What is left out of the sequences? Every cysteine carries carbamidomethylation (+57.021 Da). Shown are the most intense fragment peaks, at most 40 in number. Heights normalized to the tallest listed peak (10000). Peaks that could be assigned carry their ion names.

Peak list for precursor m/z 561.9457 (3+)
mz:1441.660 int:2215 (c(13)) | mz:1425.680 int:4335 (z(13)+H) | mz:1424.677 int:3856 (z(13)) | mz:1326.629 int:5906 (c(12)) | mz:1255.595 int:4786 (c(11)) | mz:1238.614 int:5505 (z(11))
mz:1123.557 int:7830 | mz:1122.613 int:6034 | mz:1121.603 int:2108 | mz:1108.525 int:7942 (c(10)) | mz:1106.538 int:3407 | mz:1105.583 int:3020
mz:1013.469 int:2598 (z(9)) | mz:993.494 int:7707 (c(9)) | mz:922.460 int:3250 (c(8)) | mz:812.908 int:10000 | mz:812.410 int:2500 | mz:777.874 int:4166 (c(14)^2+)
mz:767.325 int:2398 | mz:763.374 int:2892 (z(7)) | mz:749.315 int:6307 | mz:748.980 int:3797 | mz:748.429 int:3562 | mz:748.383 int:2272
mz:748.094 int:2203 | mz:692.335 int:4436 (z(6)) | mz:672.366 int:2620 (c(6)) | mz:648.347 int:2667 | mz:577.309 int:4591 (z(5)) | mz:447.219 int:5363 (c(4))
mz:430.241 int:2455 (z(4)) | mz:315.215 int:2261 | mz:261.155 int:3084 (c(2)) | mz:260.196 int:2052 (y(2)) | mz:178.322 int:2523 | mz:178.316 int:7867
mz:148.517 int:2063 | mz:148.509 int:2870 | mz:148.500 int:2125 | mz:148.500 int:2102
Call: DKEGKPSYADFADLK - 0.99
PTMs: none
Monoisotopic mass: 1682.8152 Da
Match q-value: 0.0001

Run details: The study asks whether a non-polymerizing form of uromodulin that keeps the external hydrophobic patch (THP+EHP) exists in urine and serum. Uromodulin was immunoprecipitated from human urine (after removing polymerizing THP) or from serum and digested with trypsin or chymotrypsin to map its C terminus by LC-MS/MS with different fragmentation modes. Sample details: organism: Homo sapiens; method: Orbitrap Fusion Lumos, trypsin digest, EThcD. Proteolytic enzyme: trypsin. Spectra were acquired by EThcD fragmentation.